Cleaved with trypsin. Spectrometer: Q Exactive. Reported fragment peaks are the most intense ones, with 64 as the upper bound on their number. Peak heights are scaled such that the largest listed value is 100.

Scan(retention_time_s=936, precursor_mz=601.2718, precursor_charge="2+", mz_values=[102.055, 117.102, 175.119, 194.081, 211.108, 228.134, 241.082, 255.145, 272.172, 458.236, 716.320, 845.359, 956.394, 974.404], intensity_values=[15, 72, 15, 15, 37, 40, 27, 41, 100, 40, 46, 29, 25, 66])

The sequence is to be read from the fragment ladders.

The 2+ precursor at m/z 601.2718 corresponds to a neutral mass of 1200.529 Da.

Stepping through the y ions from the C-terminus, beginning from water plus a proton (19.018):
y1 175.119: +156.101 = R
y2 272.172: +97.053 = P
y? 458.236: +186.064 = possibly W, or A + D, or E + G
y? 716.320: +258.084 = possibly E + E
y? 845.359: +129.039 = E
y? 974.404: +129.045 = E
From: last y ion; to: whole peptide (MH+); difference: 227.13 = possibly A + R, or L/I + N, or Q + V

From these steps alone: [gap 227.13]EE[gap 258.084][gap 186.064]PR.

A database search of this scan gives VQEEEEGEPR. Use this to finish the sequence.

- VQ: calculated 227.127, observed 227.13
- EE: calculated 258.085, observed 258.084
- GE: calculated 186.064, observed 186.064
Total: 1200.526 Da calculated, 1200.529 Da from the precursor.

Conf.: firm
Fragment annotation: 102.055 immonium E; 175.119 y1; 211.108 b2-NH3; 228.134 b2; 255.145 y2-NH3; 272.172 y2; 458.236 y4; 716.320 y6; 845.359 y7; 956.394 y8-H2O; 974.404 y8